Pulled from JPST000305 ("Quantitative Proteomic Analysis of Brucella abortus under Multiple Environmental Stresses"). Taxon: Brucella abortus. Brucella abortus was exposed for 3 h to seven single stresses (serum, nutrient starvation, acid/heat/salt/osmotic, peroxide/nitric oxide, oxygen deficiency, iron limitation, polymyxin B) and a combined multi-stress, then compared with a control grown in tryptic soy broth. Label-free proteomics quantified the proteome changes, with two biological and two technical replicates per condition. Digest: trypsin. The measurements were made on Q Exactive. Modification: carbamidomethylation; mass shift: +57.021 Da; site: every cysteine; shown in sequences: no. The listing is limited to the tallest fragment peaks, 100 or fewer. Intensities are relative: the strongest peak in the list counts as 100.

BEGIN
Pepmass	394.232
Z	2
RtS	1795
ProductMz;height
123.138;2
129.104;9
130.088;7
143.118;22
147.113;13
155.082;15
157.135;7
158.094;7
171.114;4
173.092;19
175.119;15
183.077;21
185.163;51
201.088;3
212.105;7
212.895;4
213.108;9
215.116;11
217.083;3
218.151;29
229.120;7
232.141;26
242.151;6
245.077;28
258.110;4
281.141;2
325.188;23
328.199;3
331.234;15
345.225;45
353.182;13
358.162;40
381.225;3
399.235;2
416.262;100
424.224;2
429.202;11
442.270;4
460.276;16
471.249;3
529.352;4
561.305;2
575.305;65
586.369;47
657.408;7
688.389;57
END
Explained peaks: 147.113 (y1 +K) | 218.151 (y2 +A) | 331.234 (y3 +L) | 460.276 (y4 +E) | 575.305 (y5 +D) | 688.389 (y6 +L) | 129.104 (y1-H2O) | 130.088 (y1-NH3) | 442.270 (y4-H2O) | 185.163 (a2) | 358.162 (int. LDE) | 429.202 (int. DELA) | 471.249 (int. LDEL)
Proposed sequence: VLDELAK
Estimated probability: 0.99
PTMs: none
Monoisotopic mass: 786.4487 Da
Protein's organism: Brucella abortus
Neutral mass: 786.449 Da
Stretches of unproven order: none
Probable co-eluting peptide: EAGLALGR [z=2] - 175.119 (y1) | 201.088 (b2) | 232.141 (y2) | 258.110 (b3) | 345.225 (y3) | 416.262 (y4) | 586.369 (y6) | 657.408 (y7)